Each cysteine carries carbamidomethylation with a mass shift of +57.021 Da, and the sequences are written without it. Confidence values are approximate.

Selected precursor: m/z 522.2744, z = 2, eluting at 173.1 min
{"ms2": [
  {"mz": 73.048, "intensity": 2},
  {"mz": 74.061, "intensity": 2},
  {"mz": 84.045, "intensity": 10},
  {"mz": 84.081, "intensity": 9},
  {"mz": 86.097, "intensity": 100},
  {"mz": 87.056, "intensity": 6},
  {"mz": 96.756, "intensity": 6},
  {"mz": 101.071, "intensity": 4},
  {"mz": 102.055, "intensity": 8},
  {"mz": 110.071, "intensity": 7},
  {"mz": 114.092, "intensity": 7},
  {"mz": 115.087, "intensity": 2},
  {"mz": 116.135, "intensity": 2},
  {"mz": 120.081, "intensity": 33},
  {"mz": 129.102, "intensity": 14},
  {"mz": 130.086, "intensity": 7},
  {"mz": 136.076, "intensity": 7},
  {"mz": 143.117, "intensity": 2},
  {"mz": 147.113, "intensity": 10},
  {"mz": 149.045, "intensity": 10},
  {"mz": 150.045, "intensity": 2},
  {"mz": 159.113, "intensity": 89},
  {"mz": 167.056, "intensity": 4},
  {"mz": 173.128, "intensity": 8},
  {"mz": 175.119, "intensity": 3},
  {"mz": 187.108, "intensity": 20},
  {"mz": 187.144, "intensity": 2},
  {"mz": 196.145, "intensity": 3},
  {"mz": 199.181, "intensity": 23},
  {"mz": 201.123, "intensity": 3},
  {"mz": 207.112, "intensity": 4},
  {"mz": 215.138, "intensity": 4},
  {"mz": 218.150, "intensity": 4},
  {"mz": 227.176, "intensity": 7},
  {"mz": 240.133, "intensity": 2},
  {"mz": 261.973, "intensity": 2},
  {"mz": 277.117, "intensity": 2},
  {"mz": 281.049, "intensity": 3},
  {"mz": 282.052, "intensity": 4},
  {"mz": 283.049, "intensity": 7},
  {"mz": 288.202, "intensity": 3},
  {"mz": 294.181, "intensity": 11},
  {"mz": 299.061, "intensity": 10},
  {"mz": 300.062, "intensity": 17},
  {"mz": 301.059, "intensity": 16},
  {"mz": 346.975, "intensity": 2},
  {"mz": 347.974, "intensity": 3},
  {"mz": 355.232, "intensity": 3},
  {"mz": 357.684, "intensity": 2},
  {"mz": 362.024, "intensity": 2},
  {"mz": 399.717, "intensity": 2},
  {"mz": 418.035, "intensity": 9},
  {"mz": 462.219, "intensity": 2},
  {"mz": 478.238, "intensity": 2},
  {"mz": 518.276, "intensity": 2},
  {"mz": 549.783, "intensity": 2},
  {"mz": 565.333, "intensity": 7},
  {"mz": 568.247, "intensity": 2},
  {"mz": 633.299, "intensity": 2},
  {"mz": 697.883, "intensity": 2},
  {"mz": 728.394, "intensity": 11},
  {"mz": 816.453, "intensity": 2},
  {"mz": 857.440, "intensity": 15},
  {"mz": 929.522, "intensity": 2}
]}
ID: SVEYSALFK
P(correct): 99%
Mods: none
Mass error: +0.7 ppm
Matched intensity: 61%
Protein match: AP-1 complex subunit gamma (TRIADDRAFT_50819, B3S7H4)
Order taken from the database: S1-V2, S5-L7
Ions assigned: L/I immonium at 86.097, a2 at 159.113, F immonium at 120.081, b2 at 187.108, y7 at 857.440, y1-H2O at 129.102, y6 at 728.394, y2 at 294.181, y1 at 147.113, E-H2O immonium at 84.045, K-NH3 immonium at 84.081, E immonium at 102.055, Y immonium at 136.076, y5 at 565.333, y1-NH3 at 130.086

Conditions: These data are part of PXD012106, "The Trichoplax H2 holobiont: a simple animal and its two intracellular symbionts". The sample was sourced from Trichoplax sp. H2. Proteins were digested with trypsin. Instrument used: Q Exactive. Fragmentation used: HCD.